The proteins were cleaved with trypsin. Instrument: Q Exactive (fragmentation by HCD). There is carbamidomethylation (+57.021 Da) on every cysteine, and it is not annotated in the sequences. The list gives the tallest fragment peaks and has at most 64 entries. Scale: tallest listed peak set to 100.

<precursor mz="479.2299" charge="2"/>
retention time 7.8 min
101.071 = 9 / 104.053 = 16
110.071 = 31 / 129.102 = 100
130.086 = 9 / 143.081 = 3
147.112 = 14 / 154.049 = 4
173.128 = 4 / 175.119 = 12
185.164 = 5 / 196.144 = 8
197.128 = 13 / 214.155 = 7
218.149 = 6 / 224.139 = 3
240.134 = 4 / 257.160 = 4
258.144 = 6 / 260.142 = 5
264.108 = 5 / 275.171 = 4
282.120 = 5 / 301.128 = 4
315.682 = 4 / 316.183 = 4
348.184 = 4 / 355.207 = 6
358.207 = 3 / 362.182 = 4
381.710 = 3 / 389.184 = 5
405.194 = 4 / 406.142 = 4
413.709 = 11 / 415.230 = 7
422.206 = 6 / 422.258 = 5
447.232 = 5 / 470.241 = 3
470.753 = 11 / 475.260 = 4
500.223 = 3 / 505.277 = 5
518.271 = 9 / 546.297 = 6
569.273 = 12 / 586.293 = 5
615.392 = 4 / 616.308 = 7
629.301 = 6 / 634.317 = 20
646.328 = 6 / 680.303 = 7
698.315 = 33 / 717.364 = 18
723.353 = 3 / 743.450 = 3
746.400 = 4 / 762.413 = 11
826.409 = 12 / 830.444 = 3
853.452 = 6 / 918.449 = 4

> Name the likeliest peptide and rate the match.
MKEFM(+15.99)QK
Assignment confidence: 99%

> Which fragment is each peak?
147.11 y1 | 275.17 y2 | 422.21 y3 | 569.27 y4 | 698.32 y5 | 826.41 y6 | 413.71 y6^2+ | 260.14 b2 | 389.18 b3 | 129.10 y1-H2O | 130.09 y1-NH3 | 257.16 y2-H2O | 258.14 y2-NH3 | 358.21 y3-CH4SO | 505.28 y4-CH4SO | 634.32 y5-CH4SO | 680.30 y5-H2O | 762.41 y6-CH4SO | 381.71 y6-CH4SO^2+ | 405.19 y6-NH3^2+ | 447.23 prec-CH4SO^2+ | 101.07 Q immonium | 104.05 M immonium

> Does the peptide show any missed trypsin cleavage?
The peptide has 1, after K2.

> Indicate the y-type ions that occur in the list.
y1, y2, y3, y4, y5 and y6.

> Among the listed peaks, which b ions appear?
b2 and b3.

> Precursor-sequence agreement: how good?
The mass error is -0.7 ppm, as the calculated m/z is 479.2303.